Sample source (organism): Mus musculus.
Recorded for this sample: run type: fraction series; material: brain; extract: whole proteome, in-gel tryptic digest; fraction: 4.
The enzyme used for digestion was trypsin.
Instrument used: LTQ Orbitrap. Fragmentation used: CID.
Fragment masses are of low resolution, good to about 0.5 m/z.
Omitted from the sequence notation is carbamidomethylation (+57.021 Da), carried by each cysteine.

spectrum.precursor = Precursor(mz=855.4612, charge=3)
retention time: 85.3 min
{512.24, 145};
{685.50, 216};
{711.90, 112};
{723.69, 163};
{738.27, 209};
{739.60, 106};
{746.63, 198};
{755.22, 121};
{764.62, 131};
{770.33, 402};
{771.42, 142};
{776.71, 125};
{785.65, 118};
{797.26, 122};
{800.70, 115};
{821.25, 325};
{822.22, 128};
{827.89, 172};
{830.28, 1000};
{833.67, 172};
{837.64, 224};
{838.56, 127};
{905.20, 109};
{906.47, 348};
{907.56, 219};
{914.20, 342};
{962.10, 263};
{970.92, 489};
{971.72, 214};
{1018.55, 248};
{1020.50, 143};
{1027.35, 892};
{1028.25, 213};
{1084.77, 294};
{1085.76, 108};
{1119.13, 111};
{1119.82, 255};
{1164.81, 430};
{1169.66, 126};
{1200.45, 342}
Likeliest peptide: ILTSANTLYQVIANRPALLDCAF - 85%; else none of these - 15%
PTMs: only the fixed ones | Elemental formula: C115H186N30O34S | Calculated monoisotopic mass: 2563.3468 Da | Precursor mass error: +5.8 ppm | Share of listed intensity explained: 55% | Bonds covered: 9 of 22 | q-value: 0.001 | Source protein: Neuronal cell adhesion molecule (Nrcam, Q810U4) | Taxon: Mus musculus
Peak annotations:
512.24 y4
738.27 y6
906.47 y8
1119.13 y20 2+
1169.66 y21 2+
830.28 b15 2+
914.20 b17 2+
970.92 b18 2+
1027.35 b19 2+
1084.77 b20 2+
1164.81 b21 2+
1200.45 b22 2+
821.25 b15-H2O 2+
905.20 b17-H2O 2+
907.56 y8 isotope